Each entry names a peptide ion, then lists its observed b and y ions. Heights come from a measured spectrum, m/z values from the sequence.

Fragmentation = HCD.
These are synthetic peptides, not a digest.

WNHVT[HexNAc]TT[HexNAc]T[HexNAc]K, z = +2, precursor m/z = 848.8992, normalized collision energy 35
MZ = 147.113; h = 4; assignment = y1
MZ = 301.130; h = 5; assignment = b2
MZ = 438.188; h = 100; assignment = b3
MZ = 451.240; h = 11; assignment = y2
MZ = 537.257; h = 76; assignment = b4
MZ = 841.384; h = 4; assignment = b5

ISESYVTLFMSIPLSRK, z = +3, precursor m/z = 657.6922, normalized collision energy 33
MZ = 147.113; h = 9; assignment = y1
MZ = 201.123; h = 44; assignment = b2
MZ = 300.695; h = 11; assignment = y5++
MZ = 390.246; h = 5; assignment = y3
MZ = 417.198; h = 3; assignment = b4
MZ = 539.807; h = 5; assignment = y9++
MZ = 580.261; h = 3; assignment = b5
MZ = 596.350; h = 5; assignment = y10++
MZ = 600.383; h = 100; assignment = y5
MZ = 646.873; h = 12; assignment = y11++
MZ = 696.408; h = 9; assignment = y12++
MZ = 713.467; h = 14; assignment = y6
MZ = 777.939; h = 5; assignment = y13++
MZ = 780.377; h = 3; assignment = b7
MZ = 800.499; h = 42; assignment = y7
MZ = 821.455; h = 9; assignment = y14++
MZ = 885.977; h = 8; assignment = y15++
MZ = 929.493; h = 20; assignment = y16++
MZ = 931.539; h = 41; assignment = y8
MZ = 1078.608; h = 45; assignment = y9
MZ = 1191.692; h = 19; assignment = y10
MZ = 1292.740; h = 31; assignment = y11
MZ = 1391.808; h = 8; assignment = y12

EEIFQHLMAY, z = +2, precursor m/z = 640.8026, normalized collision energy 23
MZ = 182.081; h = 79; assignment = y1
MZ = 253.118; h = 100; assignment = y2
MZ = 259.092; h = 36; assignment = b2
MZ = 372.177; h = 12; assignment = b3
MZ = 384.159; h = 9; assignment = y3
MZ = 449.227; h = 6; assignment = b7++
MZ = 455.218; h = 7; assignment = y7++
MZ = 497.243; h = 2; assignment = y4
MZ = 511.760; h = 9; assignment = y8++
MZ = 514.747; h = 13; assignment = b8++
MZ = 519.245; h = 2; assignment = b4
MZ = 550.266; h = 31; assignment = b9++
MZ = 634.302; h = 12; assignment = y5
MZ = 647.304; h = 2; assignment = b5
MZ = 762.360; h = 12; assignment = y6
MZ = 784.362; h = 4; assignment = b6
MZ = 897.446; h = 14; assignment = b7
MZ = 909.429; h = 33; assignment = y7
MZ = 1022.513; h = 20; assignment = y8
MZ = 1028.487; h = 44; assignment = b8
MZ = 1099.524; h = 24; assignment = b9

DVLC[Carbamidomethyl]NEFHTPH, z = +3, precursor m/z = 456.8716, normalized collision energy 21
MZ = 156.077; h = 4; assignment = y1
MZ = 215.103; h = 15; assignment = b2
MZ = 253.130; h = 2; assignment = y2
MZ = 328.187; h = 2; assignment = b3
MZ = 354.177; h = 2; assignment = y3
MZ = 441.199; h = 4; assignment = y7++
MZ = 521.214; h = 30; assignment = y8++
MZ = 577.756; h = 100; assignment = y9++
MZ = 638.305; h = 2; assignment = y5
MZ = 881.390; h = 3; assignment = y7

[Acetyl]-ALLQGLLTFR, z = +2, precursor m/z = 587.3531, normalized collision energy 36
MZ = 175.119; h = 23; assignment = y1
MZ = 227.139; h = 76; assignment = b2
MZ = 322.187; h = 13; assignment = y2
MZ = 340.223; h = 28; assignment = b3
MZ = 423.235; h = 24; assignment = y3
MZ = 468.282; h = 3; assignment = b4
MZ = 525.303; h = 16; assignment = b5
MZ = 536.319; h = 27; assignment = y4
MZ = 638.387; h = 2; assignment = b6
MZ = 649.403; h = 11; assignment = y5
MZ = 706.425; h = 100; assignment = y6
MZ = 834.483; h = 84; assignment = y7
MZ = 947.567; h = 20; assignment = y8

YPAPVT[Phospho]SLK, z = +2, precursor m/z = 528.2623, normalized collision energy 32
MZ = 147.113; h = 31; assignment = y1
MZ = 260.197; h = 8; assignment = y2
MZ = 261.123; h = 97; assignment = b2
MZ = 314.159; h = 2; assignment = y5++
MZ = 332.160; h = 47; assignment = b3
MZ = 347.229; h = 15; assignment = y3
MZ = 362.686; h = 41; assignment = y6++
MZ = 446.731; h = 85; assignment = y8++
MZ = 724.364; h = 100; assignment = y6
MZ = 795.401; h = 59; assignment = y7
MZ = 892.454; h = 26; assignment = y8

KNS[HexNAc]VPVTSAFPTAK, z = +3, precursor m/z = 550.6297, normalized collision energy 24
MZ = 147.113; h = 4; assignment = y1
MZ = 218.150; h = 2; assignment = y2
MZ = 243.145; h = 8; assignment = b2
MZ = 361.198; h = 9; assignment = y7++
MZ = 365.193; h = 10; assignment = b5++
MZ = 411.721; h = 24; assignment = y8++
MZ = 414.727; h = 7; assignment = b6++
MZ = 416.250; h = 38; assignment = y4
MZ = 465.251; h = 7; assignment = b7++
MZ = 509.782; h = 24; assignment = y10++
MZ = 544.285; h = 2; assignment = b9++
MZ = 563.319; h = 41; assignment = y5
MZ = 632.325; h = 19; assignment = b4
MZ = 634.356; h = 33; assignment = y6
MZ = 666.346; h = 4; assignment = b11++
MZ = 721.388; h = 59; assignment = y7
MZ = 729.378; h = 3; assignment = b5
MZ = 822.436; h = 95; assignment = y8
MZ = 828.446; h = 14; assignment = b6
MZ = 921.504; h = 4; assignment = y9
MZ = 929.494; h = 3; assignment = b7
MZ = 1018.557; h = 100; assignment = y10

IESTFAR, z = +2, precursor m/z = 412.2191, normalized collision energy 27
MZ = 175.119; h = 5; assignment = y1
MZ = 243.134; h = 22; assignment = b2
MZ = 246.156; h = 3; assignment = y2
MZ = 393.224; h = 5; assignment = y3
MZ = 494.272; h = 7; assignment = y4
MZ = 581.304; h = 100; assignment = y5
MZ = 710.347; h = 42; assignment = y6